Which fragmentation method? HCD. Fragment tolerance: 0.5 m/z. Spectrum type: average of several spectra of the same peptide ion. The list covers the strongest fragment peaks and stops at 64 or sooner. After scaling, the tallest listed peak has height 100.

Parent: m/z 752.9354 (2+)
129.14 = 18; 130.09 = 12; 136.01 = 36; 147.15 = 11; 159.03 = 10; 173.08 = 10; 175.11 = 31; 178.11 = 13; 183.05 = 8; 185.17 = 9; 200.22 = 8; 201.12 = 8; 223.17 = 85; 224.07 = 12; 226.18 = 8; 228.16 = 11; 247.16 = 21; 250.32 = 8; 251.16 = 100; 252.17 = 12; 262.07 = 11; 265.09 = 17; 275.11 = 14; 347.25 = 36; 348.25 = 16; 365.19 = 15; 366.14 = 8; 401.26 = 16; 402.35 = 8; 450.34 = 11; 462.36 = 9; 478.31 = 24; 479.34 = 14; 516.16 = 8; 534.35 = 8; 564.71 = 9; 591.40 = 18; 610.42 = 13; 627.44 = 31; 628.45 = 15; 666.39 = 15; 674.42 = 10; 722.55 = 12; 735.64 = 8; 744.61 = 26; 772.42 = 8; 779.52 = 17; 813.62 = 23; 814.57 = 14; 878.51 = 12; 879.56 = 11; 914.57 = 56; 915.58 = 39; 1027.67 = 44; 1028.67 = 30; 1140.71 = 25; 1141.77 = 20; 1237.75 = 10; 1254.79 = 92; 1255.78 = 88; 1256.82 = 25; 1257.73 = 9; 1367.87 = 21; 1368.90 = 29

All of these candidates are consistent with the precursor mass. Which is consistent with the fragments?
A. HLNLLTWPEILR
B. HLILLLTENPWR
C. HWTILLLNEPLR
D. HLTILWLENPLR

Candidate A: HLNLLTWPEILR.

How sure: 99%
Fragment matches:
- y1 +R, 175.11
- y3 +IL, 401.26
- y5 +PE, 627.44
- y6 +W, 813.62
- y7 +T, 914.57
- y8 +L, 1027.67
- y9 +L, 1140.71
- y10 +N, 1254.79
- y11 +L, 1367.87
- b2 +HL, 251.16
- b3 +N, 365.19
- b4 +L, 478.31
- b5 +L, 591.40
- b7 +TW, 878.51
- y5-NH3, 610.42
- y10-NH3, 1237.75
- b3-H2O, 347.25
- b6-H2O, 674.42
- a2, 223.17
- a4, 450.34
- W immonium, 159.03
- y5 13C, 628.45
- y6 13C, 814.57
- y7 13C, 915.58
- y8 13C, 1028.67
- y9 13C, 1141.77
- y10 13C, 1255.78